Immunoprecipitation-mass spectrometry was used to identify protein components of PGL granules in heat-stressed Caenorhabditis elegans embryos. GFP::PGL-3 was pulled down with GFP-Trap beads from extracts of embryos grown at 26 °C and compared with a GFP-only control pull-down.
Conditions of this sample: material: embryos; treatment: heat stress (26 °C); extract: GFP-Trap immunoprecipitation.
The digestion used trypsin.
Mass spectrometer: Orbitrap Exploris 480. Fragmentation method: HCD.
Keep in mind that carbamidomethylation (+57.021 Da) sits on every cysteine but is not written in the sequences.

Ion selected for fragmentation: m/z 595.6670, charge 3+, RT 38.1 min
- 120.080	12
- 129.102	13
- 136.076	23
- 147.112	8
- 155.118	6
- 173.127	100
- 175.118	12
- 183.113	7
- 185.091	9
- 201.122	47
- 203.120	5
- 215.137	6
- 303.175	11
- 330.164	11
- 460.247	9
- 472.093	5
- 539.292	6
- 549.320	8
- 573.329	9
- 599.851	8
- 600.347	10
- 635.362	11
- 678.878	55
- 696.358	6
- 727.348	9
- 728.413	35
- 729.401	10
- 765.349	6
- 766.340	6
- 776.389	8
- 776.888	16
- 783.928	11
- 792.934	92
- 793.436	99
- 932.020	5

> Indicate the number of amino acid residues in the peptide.
Residues: 16.

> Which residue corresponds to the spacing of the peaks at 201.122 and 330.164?
A difference of 129.042 is observed; it matches glutamate (E), residue mass 129.043.

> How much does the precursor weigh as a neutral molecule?
M = (m/z − 1.00728) × 3 = 1783.979 Da.

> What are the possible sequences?
SIEVSATIVRPSLEQR
Match confidence: very strong, 99%

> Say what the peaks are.
* 175.12 = y(1)
* 303.18 = y(2)
* 549.32 = y(9)++
* 635.36 = y(11)++
* 678.88 = y(12)++
* 728.41 = y(13)++
* 792.93 = y(14)++
* 201.12 = b(2)
* 330.16 = b(3)
* 783.93 = y(14)-H2O++
* 183.11 = b(2)-H2O
* 173.13 = a(2)
* 185.09 = int PS
* 215.14 = int TI
* 793.44 = y(14)++ isotope